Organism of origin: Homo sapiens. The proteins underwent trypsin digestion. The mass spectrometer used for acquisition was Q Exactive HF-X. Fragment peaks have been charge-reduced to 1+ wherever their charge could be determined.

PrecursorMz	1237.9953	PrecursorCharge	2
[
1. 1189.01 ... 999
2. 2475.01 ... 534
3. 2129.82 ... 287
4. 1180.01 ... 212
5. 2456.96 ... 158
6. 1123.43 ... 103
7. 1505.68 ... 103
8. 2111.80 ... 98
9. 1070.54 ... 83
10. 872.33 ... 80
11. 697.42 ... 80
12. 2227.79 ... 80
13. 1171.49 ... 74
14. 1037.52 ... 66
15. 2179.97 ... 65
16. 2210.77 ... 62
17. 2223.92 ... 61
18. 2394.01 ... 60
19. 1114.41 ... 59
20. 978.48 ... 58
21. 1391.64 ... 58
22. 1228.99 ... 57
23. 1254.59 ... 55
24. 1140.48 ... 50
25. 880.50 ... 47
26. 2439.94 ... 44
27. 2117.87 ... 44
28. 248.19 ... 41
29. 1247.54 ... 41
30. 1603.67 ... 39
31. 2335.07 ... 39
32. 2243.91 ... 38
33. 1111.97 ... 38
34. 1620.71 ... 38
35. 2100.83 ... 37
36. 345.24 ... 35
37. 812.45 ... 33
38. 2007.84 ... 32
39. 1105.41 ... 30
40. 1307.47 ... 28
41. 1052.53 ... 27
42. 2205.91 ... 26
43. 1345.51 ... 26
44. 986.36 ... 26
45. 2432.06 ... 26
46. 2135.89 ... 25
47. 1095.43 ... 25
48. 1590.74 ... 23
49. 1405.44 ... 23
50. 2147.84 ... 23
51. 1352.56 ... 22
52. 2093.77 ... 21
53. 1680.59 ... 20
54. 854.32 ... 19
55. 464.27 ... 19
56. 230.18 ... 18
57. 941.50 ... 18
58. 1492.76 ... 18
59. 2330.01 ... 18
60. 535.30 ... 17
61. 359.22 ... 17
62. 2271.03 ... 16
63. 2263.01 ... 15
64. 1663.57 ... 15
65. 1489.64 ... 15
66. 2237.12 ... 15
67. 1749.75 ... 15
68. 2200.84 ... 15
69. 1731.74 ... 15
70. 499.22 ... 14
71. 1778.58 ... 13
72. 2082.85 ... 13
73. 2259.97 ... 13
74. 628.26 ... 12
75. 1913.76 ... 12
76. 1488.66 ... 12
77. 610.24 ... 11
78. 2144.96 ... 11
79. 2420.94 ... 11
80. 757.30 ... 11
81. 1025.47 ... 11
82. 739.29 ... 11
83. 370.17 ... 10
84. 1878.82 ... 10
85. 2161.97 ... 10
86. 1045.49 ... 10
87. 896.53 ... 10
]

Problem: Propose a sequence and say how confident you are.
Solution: GPSQEEEDNHS[Phospho]DEEDR[Label:13C(6)]ASEPK[Label:2H(4)] - 0.95

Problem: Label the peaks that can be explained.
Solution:
y(2)-H2O	230.18
y(2)	248.19
y(3)-H2O	359.22
b(4)	370.17
y(4)	464.27
b(5)	499.22
y(5)	535.30
b(6)-H2O	610.24
b(6)	628.26
y(6)	697.42
b(7)-H2O	739.29
b(7)	757.30
y(7)	812.45
b(8)-H2O	854.32
b(8)	872.33
y(8)	941.50
b(9)	986.36
y(9)-H2O	1052.53
y(9)	1070.54
b(10)-H2O	1105.41
y(19)-H3PO4++	1111.97
b(19)++	1114.41
b(10)	1123.43
p-H3PO4++	1189.01
p-H2O++	1228.99
y(11)-H3PO4	1254.59
b(12)-H3PO4	1307.47
y(11)	1352.56
y(12)-H3PO4	1391.64
b(12)	1405.44
y(12)	1489.64
y(13)-H3PO4	1505.68
y(13)	1603.67
y(14)-H3PO4	1620.71
b(15)-H3PO4	1680.59
y(15)-H3PO4	1749.75
b(15)	1778.58
y(16)-H3PO4	1878.82
b(17)-H3PO4	1913.76
y(17)-H3PO4	2007.84
b(19)-H3PO4	2129.82
y(18)-H3PO4	2135.89
b(19)-NH3	2210.77
b(19)	2227.79

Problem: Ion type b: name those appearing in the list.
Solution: b4, b5, b6, b7, b8, b9, b10, b12, b15 and b19.

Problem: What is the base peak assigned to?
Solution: m/z 1189.01 is labelled p-H3PO4++, which refers to the whole peptide after loss of phosphoric acid.

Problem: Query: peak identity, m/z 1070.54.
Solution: m/z 1070.54 is assigned as y(9), that is, the last 9 residues (EEDRASEPK), charge 1+.

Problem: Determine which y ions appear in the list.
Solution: y2, y4, y5, y6, y7, y8, y9, y11, y12 and y13.